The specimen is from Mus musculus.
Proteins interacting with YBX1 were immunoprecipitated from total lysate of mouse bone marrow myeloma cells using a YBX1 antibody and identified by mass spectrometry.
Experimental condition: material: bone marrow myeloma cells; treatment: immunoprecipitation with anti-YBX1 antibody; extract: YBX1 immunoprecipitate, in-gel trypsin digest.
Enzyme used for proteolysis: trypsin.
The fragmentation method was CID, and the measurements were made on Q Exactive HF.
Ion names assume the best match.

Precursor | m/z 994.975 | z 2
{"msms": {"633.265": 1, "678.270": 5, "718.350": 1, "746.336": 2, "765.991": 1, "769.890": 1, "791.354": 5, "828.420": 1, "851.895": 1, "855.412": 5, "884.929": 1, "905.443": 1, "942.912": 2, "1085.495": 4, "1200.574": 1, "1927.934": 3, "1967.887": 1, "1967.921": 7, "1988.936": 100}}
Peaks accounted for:
| m/z | ion |
|---|---|
| 718.350 | y7 |
| 855.412 | y8 |
| 1085.495 | y10 |
| 769.890 | y14++ |
| 884.929 | y16++ |
| 678.270 | b6 |
| 791.354 | b7 |
| 1988.936 | precursor |
Interpretation: GYDDQVLITEHGDLGNSR, good
PTMs: none; Formula: C83H129N25O32; Explained intensity: 85%; Bond coverage: 7 of 17; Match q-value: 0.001; Neutral mass: 1987.935 Da; Cleavage: one end was not made by the enzyme